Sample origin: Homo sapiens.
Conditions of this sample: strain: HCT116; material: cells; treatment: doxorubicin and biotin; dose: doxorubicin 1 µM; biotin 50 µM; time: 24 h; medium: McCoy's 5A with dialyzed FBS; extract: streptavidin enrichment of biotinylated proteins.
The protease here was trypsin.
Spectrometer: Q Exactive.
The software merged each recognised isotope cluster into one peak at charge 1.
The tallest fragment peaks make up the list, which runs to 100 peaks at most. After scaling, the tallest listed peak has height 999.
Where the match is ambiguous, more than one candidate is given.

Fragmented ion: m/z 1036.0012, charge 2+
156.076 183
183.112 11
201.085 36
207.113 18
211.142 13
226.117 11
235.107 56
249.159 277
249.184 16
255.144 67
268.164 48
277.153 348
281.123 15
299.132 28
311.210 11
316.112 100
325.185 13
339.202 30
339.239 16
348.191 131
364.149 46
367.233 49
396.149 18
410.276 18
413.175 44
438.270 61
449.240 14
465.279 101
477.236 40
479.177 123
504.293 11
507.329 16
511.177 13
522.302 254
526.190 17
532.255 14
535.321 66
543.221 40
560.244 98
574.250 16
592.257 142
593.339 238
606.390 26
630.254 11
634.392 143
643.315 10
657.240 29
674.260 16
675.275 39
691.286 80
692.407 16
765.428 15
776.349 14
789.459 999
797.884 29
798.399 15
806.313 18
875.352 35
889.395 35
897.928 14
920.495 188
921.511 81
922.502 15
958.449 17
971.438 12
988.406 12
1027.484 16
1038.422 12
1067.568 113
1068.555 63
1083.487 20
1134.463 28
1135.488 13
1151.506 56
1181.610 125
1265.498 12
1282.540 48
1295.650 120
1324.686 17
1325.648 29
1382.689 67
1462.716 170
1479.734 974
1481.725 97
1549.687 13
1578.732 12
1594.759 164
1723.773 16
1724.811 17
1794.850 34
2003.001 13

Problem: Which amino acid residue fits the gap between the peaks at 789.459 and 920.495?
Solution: Difference 131.036, in line with methionine (M) (residue mass 131.040).

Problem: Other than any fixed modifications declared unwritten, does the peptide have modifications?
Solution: No.

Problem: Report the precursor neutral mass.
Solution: 2069.988 Da, from (m/z − 1.00728) × 2.

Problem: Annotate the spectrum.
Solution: y8 789.459 | y14 1479.734 | b2 277.153 | a2 249.159 | y5 522.302 | y6 593.339 | y9 920.495 | y1 156.076 | y14-NH3 1462.716 | y15 1594.759 | b5 592.257 | b3 348.191 | y11 1181.610 | int(YAED) 479.177 | y12 1295.650 | y10 1067.568 | y4 465.279 | int(AED) 316.112 | int(PSNNF) 560.244 | int(PSNNFM) 691.286 | y2 255.144 | y13 1382.689 | int(PVAGPL) 535.321 | int(YA) 235.107 | b10 1151.506 | int(GPLV) 367.233 | int(PVA) 268.164 | b11 1282.540 | int(YAE) 364.149 | int(PSNN) 413.175 | b4 477.236 | int(AE) 201.085 | y17 1794.850 | int(AGPL) 339.202 | y15++ 797.884 | int(PSN) 299.132 | b10-NH3 1134.463 | int(YA-CO) 207.113 | b5-H2O 574.250 | prec-NH3++ 1027.484 | y7 692.407 | int(PSN-H2O) 281.123 | a4 449.240 | b7 776.349 | y17++ 897.928 | int(PL) 211.142 | b14 1549.687 | int(PVAG) 325.185 | b11-NH3 1265.498 | int(AGP) 226.117

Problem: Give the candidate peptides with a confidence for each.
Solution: IYAEDPSNNFMPVAGPLVH [very high]

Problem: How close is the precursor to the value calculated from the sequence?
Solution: The calculated value is m/z 1036.0013, and the resulting error is -0.1 ppm.

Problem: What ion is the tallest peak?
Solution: m/z 789.459 is due to y8, that is, the last 8 residues (PVAGPLVH), charge 1+.

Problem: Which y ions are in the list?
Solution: y1, y2, y4, y5, y6, y7, y8, y9, y10, y11, y12, y13, y14, y15 and y17.